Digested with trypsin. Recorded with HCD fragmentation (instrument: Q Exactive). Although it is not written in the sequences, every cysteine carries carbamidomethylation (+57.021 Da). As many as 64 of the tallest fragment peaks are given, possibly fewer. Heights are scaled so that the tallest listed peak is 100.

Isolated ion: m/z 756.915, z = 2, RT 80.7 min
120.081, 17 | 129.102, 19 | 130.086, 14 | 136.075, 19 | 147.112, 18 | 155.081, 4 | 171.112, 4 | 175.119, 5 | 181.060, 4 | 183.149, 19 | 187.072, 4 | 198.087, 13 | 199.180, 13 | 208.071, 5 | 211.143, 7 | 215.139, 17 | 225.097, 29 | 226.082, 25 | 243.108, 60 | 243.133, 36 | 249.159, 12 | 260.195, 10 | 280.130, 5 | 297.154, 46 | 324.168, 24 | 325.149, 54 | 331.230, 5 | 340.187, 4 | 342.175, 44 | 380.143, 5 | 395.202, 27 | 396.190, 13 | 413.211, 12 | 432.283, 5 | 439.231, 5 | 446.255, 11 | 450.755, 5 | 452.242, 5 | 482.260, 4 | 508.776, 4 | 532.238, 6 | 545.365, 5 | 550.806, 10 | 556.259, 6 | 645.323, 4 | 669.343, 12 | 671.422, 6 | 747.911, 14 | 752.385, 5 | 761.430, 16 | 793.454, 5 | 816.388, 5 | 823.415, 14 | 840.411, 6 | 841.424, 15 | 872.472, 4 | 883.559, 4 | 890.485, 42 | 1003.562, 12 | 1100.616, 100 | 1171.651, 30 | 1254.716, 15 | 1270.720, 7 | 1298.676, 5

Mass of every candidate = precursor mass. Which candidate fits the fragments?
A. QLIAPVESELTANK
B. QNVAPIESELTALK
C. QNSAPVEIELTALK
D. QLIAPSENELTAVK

Result: B, QNVAPIESELTALK. Totals of matched b and y ions: 1 for A, 16 for B, 7 for C and 2 for D.

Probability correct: 99%
Matched peaks: 147.112 [y1 +K], 260.195 [y2 +L], 331.230 [y3 +A], 432.283 [y4 +T], 545.365 [y5 +L], 761.430 [y7 +SE], 890.485 [y8 +E], 1003.562 [y9 +I], 1100.616 [y10 +P], 550.806 [y10^2], 1171.651 [y11 +A], 1270.720 [y12 +V], 243.108 [b2 +QN], 342.175 [b3 +V], 413.211 [b4 +A], 752.385 [b7 +PIE], 129.102 [y1-18], 130.086 [y1-17], 872.472 [y8-18], 225.097 [b2-18], 226.082 [b2-17], 324.168 [b3-18], 325.149 [b3-17], 395.202 [b4-18], 396.190 [b4-17], 747.911 [parent-18^2], 171.112 [internal-VA], 183.149 [internal-PI-28], 211.143 [internal-PI], 215.139 [internal-LT], 243.133 [internal-IE], 340.187 [internal-PIE], 556.259 [internal-PIESE], 669.343 [internal-PIESEL]